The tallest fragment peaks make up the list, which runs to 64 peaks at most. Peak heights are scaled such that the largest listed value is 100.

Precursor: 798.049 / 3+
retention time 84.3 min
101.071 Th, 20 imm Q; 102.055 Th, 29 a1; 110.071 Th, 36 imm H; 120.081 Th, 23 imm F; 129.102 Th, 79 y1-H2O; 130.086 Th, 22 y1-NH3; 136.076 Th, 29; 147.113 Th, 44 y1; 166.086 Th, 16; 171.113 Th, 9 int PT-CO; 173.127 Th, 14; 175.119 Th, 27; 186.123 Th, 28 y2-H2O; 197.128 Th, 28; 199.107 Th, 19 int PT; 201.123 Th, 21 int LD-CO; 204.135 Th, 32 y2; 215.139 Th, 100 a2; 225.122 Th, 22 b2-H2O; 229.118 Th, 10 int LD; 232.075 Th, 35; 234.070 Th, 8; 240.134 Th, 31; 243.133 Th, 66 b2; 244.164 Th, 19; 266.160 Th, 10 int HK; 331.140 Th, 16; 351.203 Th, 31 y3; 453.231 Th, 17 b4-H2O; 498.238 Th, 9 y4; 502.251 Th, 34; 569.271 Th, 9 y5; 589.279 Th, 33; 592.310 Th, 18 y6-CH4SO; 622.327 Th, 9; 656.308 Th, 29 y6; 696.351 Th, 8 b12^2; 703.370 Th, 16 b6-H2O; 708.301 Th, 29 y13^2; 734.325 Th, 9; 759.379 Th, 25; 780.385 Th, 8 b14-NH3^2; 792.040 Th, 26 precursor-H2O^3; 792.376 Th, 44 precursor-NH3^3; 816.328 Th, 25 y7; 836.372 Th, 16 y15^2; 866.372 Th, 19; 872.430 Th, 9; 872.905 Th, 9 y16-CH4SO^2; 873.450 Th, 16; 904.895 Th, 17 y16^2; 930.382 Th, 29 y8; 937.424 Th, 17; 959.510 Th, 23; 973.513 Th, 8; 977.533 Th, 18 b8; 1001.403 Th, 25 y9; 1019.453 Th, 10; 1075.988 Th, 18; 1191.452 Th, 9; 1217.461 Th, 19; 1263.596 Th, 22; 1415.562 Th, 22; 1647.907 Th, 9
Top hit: ELLDLHKQPTSEANC[Carbamidomethyl]SAM[Oxidation]FGK
Confidence in the match: 99%
Elemental formula: C101H162N28O35S2
Matched intensity: 64%
Cleavages seen: 13 of 20
Precursor neutral mass: 2391.125 Da
Order taken from the database: E1-L2, L3-L5, K7-Q8, P9-E12

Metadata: The sample comes from Homo sapiens. Conditions of this sample: strain: primary erythroid progenitor (CFU-E) cells; material: whole cell lysate; clinical group: healthy donor; treatment: unstimulated, growth factor deprived; method: label-free LC-MS/MS, Q Exactive. For digestion, trypsin was used. How were the ions fragmented? By HCD.